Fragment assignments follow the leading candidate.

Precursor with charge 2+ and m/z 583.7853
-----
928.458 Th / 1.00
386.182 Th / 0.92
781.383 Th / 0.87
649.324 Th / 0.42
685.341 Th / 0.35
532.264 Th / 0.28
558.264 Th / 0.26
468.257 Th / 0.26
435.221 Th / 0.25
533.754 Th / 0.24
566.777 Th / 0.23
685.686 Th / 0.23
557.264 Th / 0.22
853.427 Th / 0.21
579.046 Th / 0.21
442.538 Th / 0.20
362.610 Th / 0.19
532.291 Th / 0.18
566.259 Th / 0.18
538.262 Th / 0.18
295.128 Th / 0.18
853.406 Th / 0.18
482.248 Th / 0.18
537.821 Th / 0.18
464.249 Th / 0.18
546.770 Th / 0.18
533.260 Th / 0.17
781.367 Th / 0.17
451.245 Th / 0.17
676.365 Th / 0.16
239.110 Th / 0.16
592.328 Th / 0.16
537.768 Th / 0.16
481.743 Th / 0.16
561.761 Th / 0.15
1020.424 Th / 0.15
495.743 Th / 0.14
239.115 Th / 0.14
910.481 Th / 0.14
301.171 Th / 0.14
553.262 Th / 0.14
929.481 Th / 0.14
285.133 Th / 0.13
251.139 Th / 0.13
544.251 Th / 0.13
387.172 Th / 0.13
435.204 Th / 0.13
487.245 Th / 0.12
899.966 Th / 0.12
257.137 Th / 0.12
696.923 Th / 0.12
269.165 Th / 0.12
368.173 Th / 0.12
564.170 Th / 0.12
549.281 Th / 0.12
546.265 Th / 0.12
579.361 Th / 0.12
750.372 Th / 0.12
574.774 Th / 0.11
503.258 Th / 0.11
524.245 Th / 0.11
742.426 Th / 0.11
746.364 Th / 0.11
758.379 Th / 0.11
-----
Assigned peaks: 781.383 y9; 928.458 y10; 533.260 y11 2+; 239.115 b2; 386.182 b3; 685.341 b7; 546.265 b11 2+; 649.324 y7-H2O; 524.245 y11-H2O 2+; 368.173 b3-H2O; 435.221 b9-H2O 2+; 574.774 precursor-H2O 2+
Call: THFGGGKTTGFG
Conf.: 90%
Theoretical neutral mass: 1165.5516 Da; Intensity explained: 35%; Precursor neutral mass: 1165.556 Da; Residues the ladder does not order: G4-K7, T8-F11

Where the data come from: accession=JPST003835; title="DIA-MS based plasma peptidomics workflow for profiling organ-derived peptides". Sample species: Mus musculus. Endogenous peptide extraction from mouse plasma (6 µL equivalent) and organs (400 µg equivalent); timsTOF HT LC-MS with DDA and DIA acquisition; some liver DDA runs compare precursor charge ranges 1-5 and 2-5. Conditions of this sample: material: liver; extract: endogenous peptide extract. Data were acquired on peptides that had not been treated with a protease. Recorded on timsTOF HT.